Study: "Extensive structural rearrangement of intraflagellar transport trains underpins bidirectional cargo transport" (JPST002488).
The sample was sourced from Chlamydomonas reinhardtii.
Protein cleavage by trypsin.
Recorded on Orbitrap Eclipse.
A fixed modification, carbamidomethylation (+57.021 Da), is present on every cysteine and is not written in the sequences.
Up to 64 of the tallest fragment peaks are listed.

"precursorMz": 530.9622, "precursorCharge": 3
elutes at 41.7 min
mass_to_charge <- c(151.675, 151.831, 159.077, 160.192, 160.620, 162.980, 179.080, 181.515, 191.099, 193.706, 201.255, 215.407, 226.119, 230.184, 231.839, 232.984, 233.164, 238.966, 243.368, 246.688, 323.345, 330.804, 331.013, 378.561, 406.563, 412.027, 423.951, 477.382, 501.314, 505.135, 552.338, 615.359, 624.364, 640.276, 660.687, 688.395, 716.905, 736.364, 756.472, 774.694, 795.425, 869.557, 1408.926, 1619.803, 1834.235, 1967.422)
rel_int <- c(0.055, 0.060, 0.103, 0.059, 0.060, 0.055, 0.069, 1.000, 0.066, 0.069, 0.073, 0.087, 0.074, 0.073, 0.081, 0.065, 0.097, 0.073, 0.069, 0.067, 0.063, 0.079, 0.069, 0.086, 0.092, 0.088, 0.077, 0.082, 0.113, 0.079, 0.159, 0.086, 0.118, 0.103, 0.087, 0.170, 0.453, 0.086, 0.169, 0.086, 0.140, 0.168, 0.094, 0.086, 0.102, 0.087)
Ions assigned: 716.905: y16^2 | 688.395: y15^2 | 756.472: y8 | 869.557: y9 | 552.338: y11^2 | 624.364: y13^2 | 501.314: y5 | 159.077: b2 | 615.359: y13-18^2
Best candidate: ASGGAGSPHLAALAAALR
Est. probability: 90%
Other contenders: none close
Elemental formula: C68H115N23O21
Calculated monoisotopic mass: 1589.8638 Da
Explained intensity: 29%
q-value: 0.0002
Protein's organism: Chlamydomonas reinhardtii
Observed mass: 1589.865 Da